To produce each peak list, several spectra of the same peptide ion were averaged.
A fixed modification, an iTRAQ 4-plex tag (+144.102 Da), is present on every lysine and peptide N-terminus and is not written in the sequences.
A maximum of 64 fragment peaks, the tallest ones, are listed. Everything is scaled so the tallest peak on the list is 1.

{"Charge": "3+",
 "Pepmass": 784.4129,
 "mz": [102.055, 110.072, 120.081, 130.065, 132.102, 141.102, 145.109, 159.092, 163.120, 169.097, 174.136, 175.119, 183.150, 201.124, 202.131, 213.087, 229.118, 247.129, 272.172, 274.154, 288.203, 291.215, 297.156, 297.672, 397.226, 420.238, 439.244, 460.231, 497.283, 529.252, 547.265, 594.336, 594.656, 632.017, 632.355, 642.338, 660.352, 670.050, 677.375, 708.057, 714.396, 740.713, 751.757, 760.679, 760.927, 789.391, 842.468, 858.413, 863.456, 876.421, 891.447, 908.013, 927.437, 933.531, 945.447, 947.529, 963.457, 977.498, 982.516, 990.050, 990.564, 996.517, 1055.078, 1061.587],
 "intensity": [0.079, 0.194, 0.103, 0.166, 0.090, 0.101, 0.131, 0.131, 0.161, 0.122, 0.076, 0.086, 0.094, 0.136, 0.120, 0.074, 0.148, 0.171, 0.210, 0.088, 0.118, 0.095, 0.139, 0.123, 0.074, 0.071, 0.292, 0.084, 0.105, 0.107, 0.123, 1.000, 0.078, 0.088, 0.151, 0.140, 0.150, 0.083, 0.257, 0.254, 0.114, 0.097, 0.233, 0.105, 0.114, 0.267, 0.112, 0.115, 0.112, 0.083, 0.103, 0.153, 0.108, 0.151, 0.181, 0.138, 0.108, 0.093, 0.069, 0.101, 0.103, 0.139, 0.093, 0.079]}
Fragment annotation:
m/z 132.102: y1
m/z 247.129: y2
m/z 908.013: y17++
m/z 202.131: b1
m/z 996.517: b18++
m/z 229.118: y2-H2O
m/z 982.516: y18-H2O++
m/z 439.244: b4-H3PO4
m/z 397.226: b7-H3PO4++
m/z 842.468: b16-H3PO4++
m/z 947.529: b18-H3PO4++
m/z 1061.587: b20-H3PO4++
m/z 174.136: a1
m/z 751.757: precursor-H3PO4+++
m/z 594.336: PTRPAA internal
m/z 102.055: immonium E
m/z 145.109: cleaved tag
Sequence: GPAS(ph)PTRPAAPRPTEAPLLDL, 90%
Modified residues: phosphorylation on S4; Calculated monoisotopic mass: 2350.2168 Da

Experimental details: Sample source (organism): Mus musculus. MS2 fragmentation method: HCD.